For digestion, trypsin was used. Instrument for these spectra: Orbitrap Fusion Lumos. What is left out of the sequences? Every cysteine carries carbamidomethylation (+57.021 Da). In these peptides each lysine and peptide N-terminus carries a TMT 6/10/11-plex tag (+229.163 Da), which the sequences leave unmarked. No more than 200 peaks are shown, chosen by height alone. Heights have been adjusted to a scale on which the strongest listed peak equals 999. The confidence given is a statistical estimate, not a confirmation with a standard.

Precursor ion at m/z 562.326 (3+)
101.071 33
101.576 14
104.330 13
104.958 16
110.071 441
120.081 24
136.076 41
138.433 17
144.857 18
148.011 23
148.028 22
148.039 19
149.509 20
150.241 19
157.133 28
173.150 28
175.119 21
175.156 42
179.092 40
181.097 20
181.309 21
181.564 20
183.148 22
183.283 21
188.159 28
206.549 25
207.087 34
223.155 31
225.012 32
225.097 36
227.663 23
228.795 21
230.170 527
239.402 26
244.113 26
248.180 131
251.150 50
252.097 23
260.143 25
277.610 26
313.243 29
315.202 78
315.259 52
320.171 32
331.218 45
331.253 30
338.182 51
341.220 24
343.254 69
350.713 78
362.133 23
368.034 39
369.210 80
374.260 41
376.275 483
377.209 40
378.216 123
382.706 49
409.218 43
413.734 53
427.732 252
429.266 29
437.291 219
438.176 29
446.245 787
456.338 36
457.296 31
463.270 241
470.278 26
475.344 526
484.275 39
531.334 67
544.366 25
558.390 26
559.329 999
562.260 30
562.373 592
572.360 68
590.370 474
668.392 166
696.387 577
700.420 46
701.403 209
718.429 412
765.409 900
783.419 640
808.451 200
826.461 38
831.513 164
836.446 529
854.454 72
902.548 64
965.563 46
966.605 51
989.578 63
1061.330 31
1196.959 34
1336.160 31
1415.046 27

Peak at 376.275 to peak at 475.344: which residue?
The residue mass of valine (V) is 99.068, which matches the gap of 99.069.

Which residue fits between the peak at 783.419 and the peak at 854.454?
The spacing comes out at 71.035. That corresponds to alanine (A), residue mass 71.037.

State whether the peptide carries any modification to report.
Nope.

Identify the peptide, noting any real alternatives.
#1 TDLHSAIQDVK (confidence 0.99)

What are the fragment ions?
ion	m/z
y1	376.275
y2	475.344
y3	590.370
y4	718.429
y5	831.513
y6	902.548
y7	989.578
b1	331.218
b2	446.245
b3	559.329
b4	696.387
b5	783.419
b6	854.454
b6^2+	427.732
b7^2+	484.275
y3-H2O	572.360
y4-H2O	700.420
y4-NH3	701.403
y4-H2O^2+	350.713
b5-H2O	765.409
b6-H2O	836.446
a3	531.334
a4	668.392
a6	826.461
int. HS-H2O	207.087
int. LH-CO	223.155
int. HS	225.097
int. LH	251.150
int. LHS-H2O	320.171
int. LHS	338.182
int. LHSA	409.218
immonium Q	101.071
immonium H	110.071
cleaved tag	230.170

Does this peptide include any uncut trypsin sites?
There are none.

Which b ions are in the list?
b1, b2, b3, b4, b5, b6 and b7.

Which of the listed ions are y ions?
y1, y2, y3, y4, y5, y6 and y7.